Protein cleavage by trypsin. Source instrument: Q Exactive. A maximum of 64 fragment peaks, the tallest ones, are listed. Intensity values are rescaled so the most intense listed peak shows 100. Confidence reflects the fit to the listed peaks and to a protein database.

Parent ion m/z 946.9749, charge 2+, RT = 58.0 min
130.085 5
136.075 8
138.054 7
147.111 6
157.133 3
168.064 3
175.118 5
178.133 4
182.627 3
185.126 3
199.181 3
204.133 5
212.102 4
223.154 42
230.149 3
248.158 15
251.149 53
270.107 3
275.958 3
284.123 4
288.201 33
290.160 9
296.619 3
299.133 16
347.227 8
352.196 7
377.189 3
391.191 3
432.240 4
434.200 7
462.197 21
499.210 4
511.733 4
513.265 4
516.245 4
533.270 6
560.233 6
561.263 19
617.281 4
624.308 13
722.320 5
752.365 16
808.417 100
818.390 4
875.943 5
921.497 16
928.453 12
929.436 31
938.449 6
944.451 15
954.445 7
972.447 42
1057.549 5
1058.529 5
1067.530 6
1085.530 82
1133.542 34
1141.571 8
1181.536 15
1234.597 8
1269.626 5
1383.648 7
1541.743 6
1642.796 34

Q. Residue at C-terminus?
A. The residue is lysine (K).

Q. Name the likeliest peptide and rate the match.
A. HLTSGQQGYIPSNYVTK - 99%

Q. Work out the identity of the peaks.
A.
* 130.085 = y1-NH3
* 136.075 = imm Y
* 147.111 = y1
* 223.154 = a2
* 230.149 = y2-H2O
* 248.158 = y2
* 251.149 = b2
* 299.133 = PSN internal
* 347.227 = y3
* 352.196 = b3
* 462.197 = PSNY internal
* 561.263 = PSNYV internal
* 624.308 = b6
* 752.365 = b7
* 808.417 = y7
* 921.497 = y8
* 938.449 = precursor-NH3^2
* 944.451 = a9
* 954.445 = b9-H2O
* 972.447 = b9
* 1067.530 = b10-H2O
* 1085.530 = b10
* 1141.571 = y10
* 1269.626 = b12
* 1383.648 = b13
* 1541.743 = y14
* 1642.796 = y15